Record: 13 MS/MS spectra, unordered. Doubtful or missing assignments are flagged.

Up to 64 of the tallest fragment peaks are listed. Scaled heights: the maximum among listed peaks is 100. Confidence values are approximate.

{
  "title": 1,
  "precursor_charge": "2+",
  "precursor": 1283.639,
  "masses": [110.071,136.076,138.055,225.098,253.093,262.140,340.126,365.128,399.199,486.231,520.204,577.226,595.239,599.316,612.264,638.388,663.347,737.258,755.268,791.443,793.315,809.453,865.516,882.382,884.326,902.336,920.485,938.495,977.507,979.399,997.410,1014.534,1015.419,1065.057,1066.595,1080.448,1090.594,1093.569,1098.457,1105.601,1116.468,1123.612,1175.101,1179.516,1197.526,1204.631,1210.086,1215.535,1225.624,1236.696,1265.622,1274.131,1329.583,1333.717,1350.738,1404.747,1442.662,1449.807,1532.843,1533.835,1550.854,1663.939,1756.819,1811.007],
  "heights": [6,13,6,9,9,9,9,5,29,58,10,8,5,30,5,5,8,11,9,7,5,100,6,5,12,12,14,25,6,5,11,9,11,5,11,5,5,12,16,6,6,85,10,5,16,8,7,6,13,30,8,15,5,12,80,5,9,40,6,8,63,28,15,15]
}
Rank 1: N[+0.9840]TYGTGC[+57.0215]FLTVNIGKEPIISHDK picked at isotope +1 - very high
Formula: C113H177N29O37S
Monoisotopic mass: 2564.2581 Da
Measured neutral mass: 2565.263 Da (M+1 peak)
Residues whose order the peaks leave open: P17-I18
Marked peaks:
809.453  y7
1123.612  y10
1350.738  y12
1550.854  y14
486.231  y4
1449.807  y13
1236.696  y11
599.316  y5
399.199  y3
1663.939  y15
938.495  y8
1197.526  b11-H2O
1098.457  b10-H2O
1811.007  y16
1756.819  b16
1274.131  parent-H2O^2
920.485  y8-H2O
136.076  Y immonium
1225.624  y22^2
1093.569  y20^2
884.326  b8-H2O
1333.717  y12-NH3
902.336  b8
997.410  b9-H2O
1015.419  b9
737.258  b7-H2O
1066.595  y9
1175.101  y21^2
520.204  b5-H2O
340.126  SHD internal
225.098  SH internal
253.093  HD internal
262.140  y2
755.268  b7
1442.662  b13
1014.534  y18^2
1533.835  y14-NH3
577.226  b6-H2O
663.347  PIISHD internal
1210.086  b22^2
791.443  y7-H2O
110.071  H immonium
1105.601  y10-H2O
977.507  y17-NH3^2
1532.843  y14-H2O
1116.468  b10
1215.535  b11
1065.057  y19^2
1329.583  b12
595.239  b6
365.128  GC[+57.0215]F internal

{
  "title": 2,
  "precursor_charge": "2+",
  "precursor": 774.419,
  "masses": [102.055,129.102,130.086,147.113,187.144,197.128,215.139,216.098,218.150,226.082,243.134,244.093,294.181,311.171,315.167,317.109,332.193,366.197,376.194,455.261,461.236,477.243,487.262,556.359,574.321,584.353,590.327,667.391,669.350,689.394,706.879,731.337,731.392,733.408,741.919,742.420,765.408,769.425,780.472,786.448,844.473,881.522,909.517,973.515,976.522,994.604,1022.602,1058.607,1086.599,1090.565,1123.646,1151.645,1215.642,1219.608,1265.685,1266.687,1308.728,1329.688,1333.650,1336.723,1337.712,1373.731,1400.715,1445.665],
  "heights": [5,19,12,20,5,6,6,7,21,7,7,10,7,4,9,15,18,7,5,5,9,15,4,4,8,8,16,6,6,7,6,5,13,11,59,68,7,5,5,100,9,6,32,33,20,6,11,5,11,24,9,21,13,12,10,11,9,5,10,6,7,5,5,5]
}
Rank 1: RLNSLM[+15.9949]LEIENAK picked at isotope +1 - very high
Formula: C65H115N19O22S
Monoisotopic mass: 1545.8185 Da
Measured neutral mass: 1546.823 Da (M+1 peak)
Residues whose order the peaks leave open: R1-L5
Marked peaks:
742.420  parent-CH4SO^2+i
741.919  parent-CH4SO^2
973.515  b8
909.517  b8-CH4SO
218.150  y2
1151.645  b10-CH4SO
147.113  y1
129.102  y1-H2O
332.193  y3
1215.642  b10
731.392  b6
130.086  y1-NH3
1086.599  b9
1266.687  b11-CH4SO+i
1022.602  b9-CH4SO
1265.685  b11-CH4SO
315.167  y3-NH3
461.236  y4
844.473  b7
574.321  y5
584.353  b5
765.408  parent-NH3^2
366.197  b6^2
1337.712  b12-CH4SO+i
1336.723  b12-CH4SO
667.391  b6-CH4SO
780.472  b7-CH4SO
102.055  E immonium
1400.715  b12
1329.688  b11
1058.607  a9
556.359  a5
487.262  b8^2

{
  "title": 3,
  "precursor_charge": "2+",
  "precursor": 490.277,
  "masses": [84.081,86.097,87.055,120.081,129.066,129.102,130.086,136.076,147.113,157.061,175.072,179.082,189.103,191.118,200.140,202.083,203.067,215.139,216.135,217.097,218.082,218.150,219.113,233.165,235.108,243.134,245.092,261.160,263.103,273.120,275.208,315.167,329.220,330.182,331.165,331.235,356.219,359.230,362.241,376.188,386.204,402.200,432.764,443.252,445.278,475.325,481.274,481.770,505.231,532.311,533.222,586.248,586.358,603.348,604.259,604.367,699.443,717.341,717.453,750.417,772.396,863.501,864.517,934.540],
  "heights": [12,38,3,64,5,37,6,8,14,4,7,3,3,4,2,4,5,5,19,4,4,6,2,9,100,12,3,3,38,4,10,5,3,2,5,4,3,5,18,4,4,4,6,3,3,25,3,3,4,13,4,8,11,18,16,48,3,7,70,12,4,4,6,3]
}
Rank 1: N[+0.9840]FLEISKK - very high
Formula: C45H74N10O14
Monoisotopic mass: 978.5386 Da
Measured neutral mass: 978.539 Da
Residues whose order the peaks leave open: none
Marked peaks:
235.108  a2
717.453  y6
120.081  F immonium
604.367  y5
86.097  L/I immonium
263.103  b2
129.102  y1-H2O
475.325  y4
216.135  SK internal
362.241  y3
147.113  y1
84.081  K-NH3 immonium
243.134  LE internal
586.358  y5-H2O
275.208  y2
233.165  FL-CO internal
130.086  y1-NH3
864.517  y7
432.764  y7^2
359.230  y6^2
215.139  LE-CO internal
376.188  b3
505.231  b4
699.443  y6-H2O
329.220  ISK internal
356.219  LEI internal
261.160  FL internal
245.092  b2-H2O
481.770  parent-NH3^2
481.274  parent-H2O^2
443.252  LEIS internal

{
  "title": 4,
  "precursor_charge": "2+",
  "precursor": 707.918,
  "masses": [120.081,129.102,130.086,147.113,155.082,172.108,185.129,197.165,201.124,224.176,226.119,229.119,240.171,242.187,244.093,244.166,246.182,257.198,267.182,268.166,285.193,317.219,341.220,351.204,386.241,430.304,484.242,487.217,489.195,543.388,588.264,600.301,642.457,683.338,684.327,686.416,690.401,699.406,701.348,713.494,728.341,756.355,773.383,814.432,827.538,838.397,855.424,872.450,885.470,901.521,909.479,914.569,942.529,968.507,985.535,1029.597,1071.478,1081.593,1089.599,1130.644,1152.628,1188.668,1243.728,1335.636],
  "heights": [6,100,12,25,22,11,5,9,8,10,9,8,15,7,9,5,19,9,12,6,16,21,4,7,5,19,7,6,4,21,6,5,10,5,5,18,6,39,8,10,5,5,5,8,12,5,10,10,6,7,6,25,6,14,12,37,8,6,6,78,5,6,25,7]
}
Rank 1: unknown
Measured neutral mass: 1413.821 Da

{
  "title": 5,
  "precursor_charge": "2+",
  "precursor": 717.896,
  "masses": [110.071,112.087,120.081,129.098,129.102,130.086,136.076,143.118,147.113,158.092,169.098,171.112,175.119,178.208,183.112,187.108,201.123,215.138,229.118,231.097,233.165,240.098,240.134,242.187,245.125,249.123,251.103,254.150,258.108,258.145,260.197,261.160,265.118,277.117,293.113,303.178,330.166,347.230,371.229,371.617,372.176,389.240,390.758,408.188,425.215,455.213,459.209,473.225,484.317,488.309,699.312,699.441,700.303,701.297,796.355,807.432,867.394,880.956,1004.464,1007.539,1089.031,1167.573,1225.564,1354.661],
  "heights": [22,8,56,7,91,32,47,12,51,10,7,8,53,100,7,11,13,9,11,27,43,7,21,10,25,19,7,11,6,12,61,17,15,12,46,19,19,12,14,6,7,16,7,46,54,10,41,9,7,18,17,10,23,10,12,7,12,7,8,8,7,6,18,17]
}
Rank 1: unidentified
Measured neutral mass: 1433.777 Da

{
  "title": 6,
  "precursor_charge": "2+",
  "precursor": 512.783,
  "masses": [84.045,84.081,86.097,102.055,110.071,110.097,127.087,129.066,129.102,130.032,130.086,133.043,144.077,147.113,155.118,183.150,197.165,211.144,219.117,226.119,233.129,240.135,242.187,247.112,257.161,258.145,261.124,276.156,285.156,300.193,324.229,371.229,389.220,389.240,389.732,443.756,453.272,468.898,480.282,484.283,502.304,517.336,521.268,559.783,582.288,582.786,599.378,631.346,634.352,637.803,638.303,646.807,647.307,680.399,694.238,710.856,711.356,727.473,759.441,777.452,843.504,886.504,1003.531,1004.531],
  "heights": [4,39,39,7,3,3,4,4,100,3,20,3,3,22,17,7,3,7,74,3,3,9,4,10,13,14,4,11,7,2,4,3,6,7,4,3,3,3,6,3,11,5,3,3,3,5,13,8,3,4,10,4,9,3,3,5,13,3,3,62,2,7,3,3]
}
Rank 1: M[+15.9949]VPYKIEK picked at isotope +1 - very high
Formula: C47H78N10O13S
Monoisotopic mass: 1022.5471 Da
Measured neutral mass: 1023.551 Da (M+1 peak)
Residues whose order the peaks leave open: M1-V2
Marked peaks:
129.102  y1-H2O
219.117  a2
777.452  y6
84.081  K-NH3 immonium
86.097  L/I immonium
147.113  y1
130.086  y1-NH3
258.145  y2-H2O
276.156  y2
502.304  PYKI internal
247.112  b2
631.346  PYKIE internal
389.240  y3
102.055  E immonium
389.220  PYK internal
480.282  parent-CH4SO^2
517.336  y4
84.045  E-H2O immonium
261.124  PY internal
242.187  KI internal
680.399  y5
371.229  y3-H2O
759.441  y6-H2O
233.129  PY-CO internal

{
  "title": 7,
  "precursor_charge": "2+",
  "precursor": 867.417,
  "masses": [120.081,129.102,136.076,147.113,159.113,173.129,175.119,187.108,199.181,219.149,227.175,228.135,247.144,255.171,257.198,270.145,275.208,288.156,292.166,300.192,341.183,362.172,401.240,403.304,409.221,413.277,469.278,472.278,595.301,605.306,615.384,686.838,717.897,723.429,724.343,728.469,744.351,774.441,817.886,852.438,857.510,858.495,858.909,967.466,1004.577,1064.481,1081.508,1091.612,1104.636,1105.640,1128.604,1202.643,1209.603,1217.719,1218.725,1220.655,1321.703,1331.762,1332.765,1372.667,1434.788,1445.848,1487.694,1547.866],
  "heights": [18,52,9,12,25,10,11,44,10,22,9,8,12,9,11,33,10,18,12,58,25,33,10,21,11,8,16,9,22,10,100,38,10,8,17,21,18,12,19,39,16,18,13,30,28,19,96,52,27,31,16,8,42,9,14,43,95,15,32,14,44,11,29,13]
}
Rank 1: VFDYKNN[+0.9840]KEWSFR - very high
Formula: C81H112N20O23
Monoisotopic mass: 1732.8209 Da
Measured neutral mass: 1732.819 Da
Residues whose order the peaks leave open: S11-F12
Marked peaks:
1081.508  y8
1209.603  y9
852.438  y6
686.838  y10^2
362.172  b3
967.466  y7
1487.694  y11
595.301  y4
219.149  a2
817.886  y12^2
1064.481  y8-NH3
744.351  y11^2
120.081  F immonium
724.343  y5
1372.667  y10
858.909  parent-NH3^2
247.144  b2
175.119  y1
409.221  y3
605.306  y9^2
136.076  Y immonium

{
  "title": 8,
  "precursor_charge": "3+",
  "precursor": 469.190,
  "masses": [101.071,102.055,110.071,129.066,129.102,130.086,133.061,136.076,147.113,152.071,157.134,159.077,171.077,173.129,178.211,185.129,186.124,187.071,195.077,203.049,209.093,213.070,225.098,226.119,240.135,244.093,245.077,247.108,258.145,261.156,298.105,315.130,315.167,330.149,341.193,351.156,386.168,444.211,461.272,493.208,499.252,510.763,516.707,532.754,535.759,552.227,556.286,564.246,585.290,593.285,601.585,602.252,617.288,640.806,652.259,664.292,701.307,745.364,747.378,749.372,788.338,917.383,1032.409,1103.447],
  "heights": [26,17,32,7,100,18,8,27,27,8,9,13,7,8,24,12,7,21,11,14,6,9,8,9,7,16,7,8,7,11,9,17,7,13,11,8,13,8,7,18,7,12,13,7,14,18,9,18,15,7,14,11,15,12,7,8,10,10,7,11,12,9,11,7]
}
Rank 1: [+42.0106]-C[+57.0215]VADESHAGC[+57.0215]EK picked at isotope +1 - very high
Formula: C54H85N17O23S2
Monoisotopic mass: 1403.5446 Da
Measured neutral mass: 1404.548 Da (M+1 peak)
Residues whose order the peaks leave open: G9-E11
Marked peaks:
129.102  y1-H2O
110.071  H immonium
147.113  y1
552.227  y10^2
564.246  y5
493.208  y4
130.086  y1-NH3
102.055  E immonium
203.049  b1
516.707  y9^2
788.338  y7
1032.409  y9
701.307  y6
917.383  y8
247.108  y4^2
351.156  y6^2
258.145  y2-H2O
1103.447  y10

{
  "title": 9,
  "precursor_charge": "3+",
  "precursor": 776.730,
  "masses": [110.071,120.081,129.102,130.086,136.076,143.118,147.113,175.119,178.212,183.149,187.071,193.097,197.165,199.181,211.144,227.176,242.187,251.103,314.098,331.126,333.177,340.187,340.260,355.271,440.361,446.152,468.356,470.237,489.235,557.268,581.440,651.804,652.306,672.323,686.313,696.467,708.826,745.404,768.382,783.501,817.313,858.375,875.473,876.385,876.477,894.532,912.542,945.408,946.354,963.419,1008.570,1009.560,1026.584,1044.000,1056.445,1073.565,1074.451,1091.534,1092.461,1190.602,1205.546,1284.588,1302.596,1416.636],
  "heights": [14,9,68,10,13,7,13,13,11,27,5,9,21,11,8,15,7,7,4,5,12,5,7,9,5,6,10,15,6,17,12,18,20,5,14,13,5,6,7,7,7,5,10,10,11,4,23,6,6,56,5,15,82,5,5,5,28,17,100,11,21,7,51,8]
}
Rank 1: not identified
Measured neutral mass: 2327.168 Da

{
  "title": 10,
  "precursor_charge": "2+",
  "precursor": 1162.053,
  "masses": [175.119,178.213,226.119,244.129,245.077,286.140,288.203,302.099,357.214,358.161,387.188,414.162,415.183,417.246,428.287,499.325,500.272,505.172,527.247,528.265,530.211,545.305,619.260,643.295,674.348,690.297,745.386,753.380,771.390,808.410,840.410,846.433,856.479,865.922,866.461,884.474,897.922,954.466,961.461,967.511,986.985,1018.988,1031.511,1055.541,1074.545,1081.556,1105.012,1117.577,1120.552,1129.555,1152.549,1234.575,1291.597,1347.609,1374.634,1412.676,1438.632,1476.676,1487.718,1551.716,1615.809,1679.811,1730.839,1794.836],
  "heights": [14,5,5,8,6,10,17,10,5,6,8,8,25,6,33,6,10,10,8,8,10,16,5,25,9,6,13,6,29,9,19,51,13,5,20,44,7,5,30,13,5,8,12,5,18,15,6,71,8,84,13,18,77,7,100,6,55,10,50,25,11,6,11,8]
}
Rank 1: IGDELDKIM[+15.9949]GC[+57.0215]IDTAEQEIR picked at isotope +1 - very high
Formula: C95H160N26O37S2
Monoisotopic mass: 2321.0879 Da
Measured neutral mass: 2322.091 Da (M+1 peak)
Residues whose order the peaks leave open: G2-D3
Marked peaks:
1374.634  y12-CH4SO
1129.555  parent-CH4SO^2
1291.597  y11
1438.632  y12
846.433  y7
1487.718  y13-CH4SO
884.474  b8
961.461  y8
771.390  b7
1551.716  y13
643.295  b6
415.183  b4
866.461  b8-H2O
840.410  y14^2
1234.575  y10
1074.545  y9
288.203  y2
545.305  y4
175.119  y1
745.386  y6
856.479  a8
1152.549  parent-H2O^2
967.511  b9-CH4SO
1031.511  b9
1730.839  y15-CH4SO
1615.809  y14-CH4SO
500.272  a5
1476.676  b13
302.099  GDE internal
286.140  b3
674.348  y5
808.410  y14-CH4SO^2
244.129  DK internal
387.188  a4
1018.988  y17^2
528.265  b5
1794.836  y15
897.922  y15^2
358.161  DEL internal
1679.811  y14
753.380  b7-H2O
1412.676  b13-CH4SO
417.246  y3
245.077  DE internal
1105.012  y19^2
954.466  y16^2
986.985  y17-CH4SO^2
357.214  LDK internal
865.922  y15-CH4SO^2

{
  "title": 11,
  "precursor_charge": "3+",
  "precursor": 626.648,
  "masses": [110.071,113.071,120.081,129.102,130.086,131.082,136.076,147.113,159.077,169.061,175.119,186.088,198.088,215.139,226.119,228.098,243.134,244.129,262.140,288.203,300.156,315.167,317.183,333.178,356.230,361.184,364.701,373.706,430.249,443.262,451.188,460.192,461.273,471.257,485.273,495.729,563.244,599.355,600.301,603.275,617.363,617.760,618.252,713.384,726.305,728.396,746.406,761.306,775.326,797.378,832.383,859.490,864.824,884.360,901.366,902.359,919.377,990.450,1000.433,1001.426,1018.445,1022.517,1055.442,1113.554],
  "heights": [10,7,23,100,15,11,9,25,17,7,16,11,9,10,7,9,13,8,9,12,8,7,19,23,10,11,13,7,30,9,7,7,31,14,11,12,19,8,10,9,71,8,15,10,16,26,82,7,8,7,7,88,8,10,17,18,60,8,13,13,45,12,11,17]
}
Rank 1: GTSDKNN[+0.9840]GSGVLEGVKADK picked at isotope +1 - high; GTSDKN[+0.9840]NGSGVLEGVKADK picked at isotope +1 - very low
The doubt is over which residue is modified.
Formula: C76H129N23O32
Monoisotopic mass: 1875.9174 Da
Measured neutral mass: 1876.922 Da (M+1 peak)
Residues whose order the peaks leave open: G1-T2, S3-N6, N7-G8, S9-G10, G14-V15
Marked peaks (first sequence):
129.102  y1-H2O
859.490  y8
746.406  y7
617.363  y6
919.377  b10
1018.445  b11
461.273  y4
430.249  y8^2
728.396  y7-H2O
147.113  y1
333.178  y3
902.359  b10-NH3
901.366  b10-H2O
159.077  b2
130.086  y1-NH3
243.134  LE internal
364.701  y7-H2O^2
1001.426  b11-NH3
1000.433  b11-H2O
131.082  a2
215.139  LE-CO internal
356.230  GVKA internal
262.140  y2
603.275  b6
443.262  y4-H2O
228.098  b3-H2O
244.129  y2-H2O
990.450  a11
775.326  b8
599.355  y6-H2O
300.156  LEG internal
460.192  b10^2
315.167  y3-H2O
451.188  b10-H2O^2
373.706  y7^2

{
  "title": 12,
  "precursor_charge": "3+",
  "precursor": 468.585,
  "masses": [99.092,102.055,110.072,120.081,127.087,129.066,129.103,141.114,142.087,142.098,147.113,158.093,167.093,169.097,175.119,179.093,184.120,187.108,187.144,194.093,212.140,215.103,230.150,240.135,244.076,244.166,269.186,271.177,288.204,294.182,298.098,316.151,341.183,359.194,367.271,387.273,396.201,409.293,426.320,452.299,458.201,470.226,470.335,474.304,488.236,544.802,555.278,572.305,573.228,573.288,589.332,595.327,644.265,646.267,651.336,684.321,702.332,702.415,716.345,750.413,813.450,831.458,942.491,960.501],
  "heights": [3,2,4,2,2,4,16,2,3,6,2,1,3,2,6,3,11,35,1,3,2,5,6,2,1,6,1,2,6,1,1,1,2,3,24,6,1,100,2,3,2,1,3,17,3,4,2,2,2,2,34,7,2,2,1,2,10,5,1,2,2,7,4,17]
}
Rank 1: DVTKEEIN[+0.9840]SVLR - very high
Formula: C59H102N16O23
Monoisotopic mass: 1402.7304 Da
Measured neutral mass: 1402.733 Da
Residues whose order the peaks leave open: D1-V2
Marked peaks:
187.108  a2
589.332  y5
960.501  y8
474.304  y4
702.332  b6
595.327  y10^2
831.458  y7
230.150  TK internal
288.204  y2
387.273  y3
175.119  y1
702.415  y6
215.103  b2
942.491  y8-H2O
544.802  y9^2
359.194  TKE internal
488.236  TKEE internal
684.321  b6-H2O
572.305  y5-NH3
341.183  TKE-H2O internal
271.177  y2-NH3
102.055  E immonium
212.140  TK-H2O internal
555.278  b5-H2O
573.288  b5
813.450  y7-H2O
158.093  y1-NH3
316.151  b3

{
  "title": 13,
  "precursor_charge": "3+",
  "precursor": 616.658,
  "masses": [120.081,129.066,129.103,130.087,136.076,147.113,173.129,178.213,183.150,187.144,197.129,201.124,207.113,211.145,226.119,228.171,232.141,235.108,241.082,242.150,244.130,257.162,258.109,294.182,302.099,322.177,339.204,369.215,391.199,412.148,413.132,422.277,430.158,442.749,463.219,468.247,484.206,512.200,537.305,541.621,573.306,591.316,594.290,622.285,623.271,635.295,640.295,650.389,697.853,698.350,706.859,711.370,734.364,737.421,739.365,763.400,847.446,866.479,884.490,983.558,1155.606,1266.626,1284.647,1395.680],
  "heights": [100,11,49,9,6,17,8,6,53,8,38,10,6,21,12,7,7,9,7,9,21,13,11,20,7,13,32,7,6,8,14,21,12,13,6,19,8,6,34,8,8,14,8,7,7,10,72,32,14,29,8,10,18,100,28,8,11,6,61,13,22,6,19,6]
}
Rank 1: [-18.0106]-EIPLQEGDVFSLDKFK picked at isotope +1 - very high
Formula: C86H131N19O26
Monoisotopic mass: 1845.9513 Da
Measured neutral mass: 1846.952 Da (M+1 peak)
Residues whose order the peaks leave open: E1-I2, G7-D8
Marked peaks:
737.421  y6
120.081  F immonium
640.295  PLQEGD internal
884.490  y7
183.150  IP-CO internal
129.103  y1-H2O
197.129  a2
537.305  y4
650.389  y5
339.204  PLQ internal
698.350  y12-NH3^2
1155.606  y10
422.277  y3
211.145  IP internal
244.130  DK internal
294.182  y2
1284.647  y11
468.247  PLQE internal
147.113  y1
697.853  y12-H2O^2
322.177  b3
442.749  y7^2
983.558  y8
430.158  QEGD internal
258.109  QE internal
201.124  SL internal
235.108  FS internal
242.150  LQ internal
130.087  y1-NH3
706.859  y12^2
541.621  y14^3
173.129  SL-CO internal
763.400  y13^2
302.099  EGD internal
369.215  y6^2
1395.680  y12-NH3
391.199  DKF internal
866.479  y7-H2O
463.219  FSLD internal
207.113  b2-H2O

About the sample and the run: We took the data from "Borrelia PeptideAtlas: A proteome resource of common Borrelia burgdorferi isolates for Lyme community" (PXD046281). The sample was sourced from Borreliella burgdorferi.